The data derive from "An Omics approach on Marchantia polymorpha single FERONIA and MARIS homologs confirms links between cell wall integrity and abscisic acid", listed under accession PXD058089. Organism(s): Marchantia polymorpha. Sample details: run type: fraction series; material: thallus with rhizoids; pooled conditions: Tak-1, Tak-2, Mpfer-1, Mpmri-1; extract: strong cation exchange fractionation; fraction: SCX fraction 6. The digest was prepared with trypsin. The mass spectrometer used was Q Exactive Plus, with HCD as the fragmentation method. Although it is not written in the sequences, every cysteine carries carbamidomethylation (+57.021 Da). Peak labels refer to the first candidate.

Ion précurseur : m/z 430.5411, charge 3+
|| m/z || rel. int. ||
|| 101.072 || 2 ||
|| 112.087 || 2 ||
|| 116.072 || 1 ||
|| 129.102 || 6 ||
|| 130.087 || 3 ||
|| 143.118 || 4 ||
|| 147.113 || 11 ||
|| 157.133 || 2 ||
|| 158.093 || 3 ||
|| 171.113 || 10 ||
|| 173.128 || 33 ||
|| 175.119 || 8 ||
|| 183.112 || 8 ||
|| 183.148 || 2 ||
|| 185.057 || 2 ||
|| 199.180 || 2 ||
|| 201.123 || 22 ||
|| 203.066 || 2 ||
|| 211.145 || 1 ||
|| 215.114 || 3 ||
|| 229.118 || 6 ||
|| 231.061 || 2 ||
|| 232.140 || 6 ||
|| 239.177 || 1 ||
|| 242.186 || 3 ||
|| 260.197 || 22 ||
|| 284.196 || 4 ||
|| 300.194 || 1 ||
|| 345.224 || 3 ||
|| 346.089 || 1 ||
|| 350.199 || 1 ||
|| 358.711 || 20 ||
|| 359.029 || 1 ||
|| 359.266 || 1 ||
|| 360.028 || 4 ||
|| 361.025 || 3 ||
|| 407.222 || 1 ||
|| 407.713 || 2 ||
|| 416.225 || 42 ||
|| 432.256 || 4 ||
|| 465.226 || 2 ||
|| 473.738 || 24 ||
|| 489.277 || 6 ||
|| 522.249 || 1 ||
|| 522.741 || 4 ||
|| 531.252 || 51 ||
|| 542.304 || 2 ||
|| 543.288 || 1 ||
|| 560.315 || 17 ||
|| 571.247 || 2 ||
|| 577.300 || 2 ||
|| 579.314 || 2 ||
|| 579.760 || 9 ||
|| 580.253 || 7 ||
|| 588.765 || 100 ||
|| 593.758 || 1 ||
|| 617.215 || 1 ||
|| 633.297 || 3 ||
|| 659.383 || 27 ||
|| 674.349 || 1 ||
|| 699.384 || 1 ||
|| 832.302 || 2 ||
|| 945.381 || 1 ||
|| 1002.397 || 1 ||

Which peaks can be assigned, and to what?
588.765 = y10^2, 531.252 = y9^2, 416.225 = y7^2, 473.738 = y8^2, 201.123 = a2, 358.711 = y6^2, 560.315 = y5, 171.113 = internal IG, 579.760 = y10-H2O^2, 175.119 = y1, 580.253 = y10-NH3^2, 232.140 = y2, 229.118 = b2, 432.256 = y4, 143.118 = internal IG-CO, 522.741 = y9-NH3^2, 158.093 = y1-NH3, 215.114 = y2-NH3, 345.224 = y3, 231.061 = internal DD, 112.087 = immonium R-NH3, 407.713 = y7-NH3^2, 101.072 = immonium Q, 203.066 = internal DD-CO, 465.226 = y8-NH3^2, 542.304 = y5-H2O, 543.288 = y5-NH3, 522.249 = y9-H2O^2, 346.089 = internal DDD, 699.384 = y6-NH3, 350.199 = y6-NH3^2, 945.381 = b8, 407.222 = y7-H2O^2

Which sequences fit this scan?
  LDDDDRQSIGR - confident

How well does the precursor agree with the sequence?
The expected m/z is 430.5409, making the error +0.6 ppm.

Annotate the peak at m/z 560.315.
What appears at m/z 560.315 is y5, namely the last 5 residues (QSIGR), charge 1+.

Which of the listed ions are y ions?
y1, y2, y3, y4, y5, y6, y7, y8, y9 and y10.